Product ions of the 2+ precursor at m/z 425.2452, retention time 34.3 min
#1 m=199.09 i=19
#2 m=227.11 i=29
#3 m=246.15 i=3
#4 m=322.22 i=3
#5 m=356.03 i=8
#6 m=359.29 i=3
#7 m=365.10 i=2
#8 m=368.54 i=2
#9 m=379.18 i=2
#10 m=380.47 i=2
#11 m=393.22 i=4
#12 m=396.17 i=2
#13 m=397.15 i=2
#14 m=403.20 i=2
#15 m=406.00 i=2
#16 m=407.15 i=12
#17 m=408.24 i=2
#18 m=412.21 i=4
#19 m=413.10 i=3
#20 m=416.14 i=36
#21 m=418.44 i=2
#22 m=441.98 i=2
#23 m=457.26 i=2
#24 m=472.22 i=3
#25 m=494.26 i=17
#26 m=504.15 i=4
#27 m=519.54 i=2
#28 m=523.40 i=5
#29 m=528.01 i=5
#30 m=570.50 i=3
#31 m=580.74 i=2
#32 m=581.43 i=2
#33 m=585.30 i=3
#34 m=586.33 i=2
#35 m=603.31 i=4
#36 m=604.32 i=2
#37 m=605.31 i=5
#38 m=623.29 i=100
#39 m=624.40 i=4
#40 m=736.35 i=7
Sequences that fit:
* ILETAFR (confidence 0.99)
Mods: none
Calculated monoisotopic mass: 848.4756 Da
Bond coverage: 5 of 6
Measured neutral mass: 848.476 Da
Stretches of unproven order: F6-R7
Fragment matches: 199.09 = a2+ | 227.11 = b2+ | 322.22 = y2+ | 393.22 = y3+ | 416.14 = precursor-H2O++ | 457.26 = b4+ | 494.26 = y4+ | 605.31 = y5-H2O+ | 623.29 = y5+ | 624.40 = y5+ isotope | 736.35 = y6+

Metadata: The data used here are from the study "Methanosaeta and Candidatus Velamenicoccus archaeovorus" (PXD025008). The sample: run type: fraction series; organism: Methanosaeta and Candidatus Velamenicoccus archaeovorus (enrichment culture); material: cells; medium: methanogenic medium with limonene as carbon source; extract: 10 000 S pellet (10kS cells); fraction: gel slice 02. The sample was digested using trypsin. These are CID spectra acquired on LTQ Orbitrap Velos. MS2 resolution: low (0.5 m/z tolerance).